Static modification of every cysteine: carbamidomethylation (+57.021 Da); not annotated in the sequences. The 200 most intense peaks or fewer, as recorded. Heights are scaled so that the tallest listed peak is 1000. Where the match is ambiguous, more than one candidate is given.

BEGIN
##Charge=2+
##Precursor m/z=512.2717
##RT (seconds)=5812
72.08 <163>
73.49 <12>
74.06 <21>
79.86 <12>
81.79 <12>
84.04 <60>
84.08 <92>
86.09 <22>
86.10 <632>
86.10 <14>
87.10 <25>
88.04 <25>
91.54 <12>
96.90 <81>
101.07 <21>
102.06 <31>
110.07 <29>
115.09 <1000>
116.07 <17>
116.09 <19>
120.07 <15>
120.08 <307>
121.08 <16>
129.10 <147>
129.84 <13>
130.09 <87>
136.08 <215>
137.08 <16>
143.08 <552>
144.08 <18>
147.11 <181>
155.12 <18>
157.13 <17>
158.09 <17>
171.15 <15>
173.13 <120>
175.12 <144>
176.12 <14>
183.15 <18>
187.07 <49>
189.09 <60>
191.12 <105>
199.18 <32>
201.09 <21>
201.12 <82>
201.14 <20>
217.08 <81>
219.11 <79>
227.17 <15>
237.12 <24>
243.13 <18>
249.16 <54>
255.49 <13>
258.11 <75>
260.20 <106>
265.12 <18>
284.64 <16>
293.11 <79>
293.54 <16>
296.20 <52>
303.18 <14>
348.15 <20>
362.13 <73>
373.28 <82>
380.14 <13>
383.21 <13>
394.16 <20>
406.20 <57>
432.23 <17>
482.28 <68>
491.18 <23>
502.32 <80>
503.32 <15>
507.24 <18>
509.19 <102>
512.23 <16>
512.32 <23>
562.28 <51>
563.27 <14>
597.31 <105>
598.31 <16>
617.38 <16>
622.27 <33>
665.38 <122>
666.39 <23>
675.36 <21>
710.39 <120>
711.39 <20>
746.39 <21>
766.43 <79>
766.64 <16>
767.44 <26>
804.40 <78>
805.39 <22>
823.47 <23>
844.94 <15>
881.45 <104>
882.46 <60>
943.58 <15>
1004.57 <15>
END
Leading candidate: AADTYELLK
Confidence: 0.99
Modified residues: none
Elemental formula: C46H74N10O16
Precursor mass error: +0.4 ppm
Stretches of unproven order: none
Peak assignments: 74.06: Imm-T, 84.04: Imm-E-H2O, 84.08: Imm-K-NH3, 86.10: Imm-L/I, 87.10: Imm-L/I iso1, 88.04: Imm-D, 102.06: Imm-E, 115.09: a2, 116.09: a2 iso1, 129.10: y1-H2O, 130.09: y1-NH3, 136.08: Imm-Y, 137.08: Imm-Y iso1, 143.08: b2, 144.08: b2 iso1, 147.11: y1, 187.07: internal AD, 189.09: internal DT-CO, 199.18: internal LL-CO, 217.08: internal DT, 227.17: internal LL, 237.12: internal TY-CO, 243.13: internal EL, 258.11: b3, 260.20: y2, 265.12: internal TY, 293.11: internal YE, 362.13: internal DTY-H2O, 373.28: y3, 380.14: internal DTY, 394.16: internal TYE, 406.20: internal YEL, 432.23: y7-H2O²⁺, 502.32: y4, 503.32: y4 iso1, 507.24: internal TYEL, 509.19: internal DTYE, 665.38: y5, 666.39: y5 iso1, 766.43: y6, 767.44: y6 iso1, 881.45: y7, 882.46: y7 iso1

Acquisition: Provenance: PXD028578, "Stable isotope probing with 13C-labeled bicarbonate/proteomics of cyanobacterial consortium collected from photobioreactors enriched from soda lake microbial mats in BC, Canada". Recorded for this sample: organism: cyanobacterial consortium (Candidatus Phormidium alkaliphilum with heterotrophic bacteria); material: cell pellet; treatment: 13C-bicarbonate (2% 13C); setting: stirred photobioreactor, 16:8 h light:dark. Protease: trypsin. Instrument: Q Exactive (fragmentation by HCD).